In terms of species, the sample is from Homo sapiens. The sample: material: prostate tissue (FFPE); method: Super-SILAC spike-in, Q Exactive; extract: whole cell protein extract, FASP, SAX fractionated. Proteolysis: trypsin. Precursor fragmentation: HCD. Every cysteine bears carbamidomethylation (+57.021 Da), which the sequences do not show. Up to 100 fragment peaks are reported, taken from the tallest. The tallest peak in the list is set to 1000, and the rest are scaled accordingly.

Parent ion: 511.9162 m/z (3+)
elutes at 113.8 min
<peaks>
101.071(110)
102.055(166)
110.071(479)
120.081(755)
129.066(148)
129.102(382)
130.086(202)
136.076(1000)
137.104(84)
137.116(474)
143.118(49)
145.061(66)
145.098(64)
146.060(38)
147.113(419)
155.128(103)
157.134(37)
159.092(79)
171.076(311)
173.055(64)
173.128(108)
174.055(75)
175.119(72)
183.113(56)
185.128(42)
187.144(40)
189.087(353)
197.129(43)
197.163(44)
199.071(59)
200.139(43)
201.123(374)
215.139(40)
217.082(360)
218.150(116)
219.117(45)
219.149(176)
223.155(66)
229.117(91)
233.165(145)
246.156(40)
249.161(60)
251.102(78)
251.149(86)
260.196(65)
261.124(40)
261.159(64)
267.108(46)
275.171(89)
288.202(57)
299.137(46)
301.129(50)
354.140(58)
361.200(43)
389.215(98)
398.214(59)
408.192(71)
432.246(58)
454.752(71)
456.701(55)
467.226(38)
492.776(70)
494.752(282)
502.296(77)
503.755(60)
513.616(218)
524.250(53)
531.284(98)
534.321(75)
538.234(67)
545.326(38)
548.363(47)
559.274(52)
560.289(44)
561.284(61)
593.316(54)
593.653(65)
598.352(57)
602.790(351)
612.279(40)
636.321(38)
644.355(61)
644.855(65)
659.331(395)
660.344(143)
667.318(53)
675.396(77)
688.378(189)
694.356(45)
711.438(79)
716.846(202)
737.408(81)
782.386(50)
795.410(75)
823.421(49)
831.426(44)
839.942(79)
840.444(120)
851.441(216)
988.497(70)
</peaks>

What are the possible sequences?
TDISEHYWLNGAK
How sure: 99%

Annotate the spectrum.
ion	m/z
y1+ +K	147.113
y2+ +A	218.150
y3+ +G	275.171
y4+ +N	389.215
y5+ +L	502.296
y6+ +W	688.378
y7+ +Y	851.441
y8+ +H	988.497
y8++	494.752
y9++ +E	559.274
y10++ +S	602.790
y11++ +I	659.331
y12++ +D	716.846
b2+ +TD	217.082
y1-H2O+	129.102
y1-NH3+	130.086
y2-H2O+	200.139
y2-NH3+	201.123
b2-H2O+	199.071
a2+	189.087
internal GA-CO	101.071
internal GA	129.066
internal DI	229.117
internal EH	267.108
internal HY	301.129
internal SEH	354.140
internal ISEH	467.226
imm. E	102.055
imm. H	110.071
imm. Y	136.076
imm. W	159.092

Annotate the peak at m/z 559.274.
The peak at m/z 559.274 belongs to y9++, i.e. the last 9 residues (EHYWLNGAK), charge 2+.

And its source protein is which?
Semaphorin-3D (SEMA3D, O95025), residues 230 to 242.